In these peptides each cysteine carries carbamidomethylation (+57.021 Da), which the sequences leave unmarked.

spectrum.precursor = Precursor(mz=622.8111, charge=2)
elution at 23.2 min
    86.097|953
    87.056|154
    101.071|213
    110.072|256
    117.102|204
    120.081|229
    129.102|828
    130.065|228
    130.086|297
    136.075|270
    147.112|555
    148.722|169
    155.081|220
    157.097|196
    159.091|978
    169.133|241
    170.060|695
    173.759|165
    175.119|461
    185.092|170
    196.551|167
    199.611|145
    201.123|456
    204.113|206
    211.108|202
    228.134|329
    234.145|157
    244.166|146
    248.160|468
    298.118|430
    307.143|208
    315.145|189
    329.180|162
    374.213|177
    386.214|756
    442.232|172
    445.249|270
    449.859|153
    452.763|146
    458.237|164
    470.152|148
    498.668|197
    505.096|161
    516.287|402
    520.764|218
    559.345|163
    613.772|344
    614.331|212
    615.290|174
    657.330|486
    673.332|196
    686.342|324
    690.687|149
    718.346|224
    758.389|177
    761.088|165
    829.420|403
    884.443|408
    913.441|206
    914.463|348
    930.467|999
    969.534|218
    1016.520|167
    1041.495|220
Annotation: 175.119 is y1+ +R, 374.213 is y3+ +AQ, 445.249 is y4+ +A, 516.287 is y5+ +A, 758.389 is y7+ +NQ, 829.420 is y8+ +A, 930.467 is y9+ +T, 315.145 is b2+ +WQ, 913.441 is y9-NH3+, 1041.495 is y10-NH3+, 520.764 is y10-H2O++, 298.118 is b2-NH3+, 87.056 is Imm-N, 101.071 is Imm-Q, 159.091 is Imm-W
Potential peptides:
  WQTANQAAAQR (confidence 0.99)
Mods: none | Molecular formula: C52H81N19O17 | Calculated mass: 1243.6058 Da | Matched intensity: 28% | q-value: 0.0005 | Taxon: Sparus aurata | Precursor neutral mass: 1243.608 Da

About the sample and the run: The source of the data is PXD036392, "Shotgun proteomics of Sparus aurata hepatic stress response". Derived from Sparus aurata. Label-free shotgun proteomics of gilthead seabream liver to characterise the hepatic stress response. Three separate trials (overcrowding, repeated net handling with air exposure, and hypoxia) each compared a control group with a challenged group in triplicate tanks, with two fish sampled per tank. Sample conditions: material: liver; trial: net handling; time: 45 days. Enzymatic digestion was performed using trypsin. The experiment used Q Exactive as its mass spectrometer.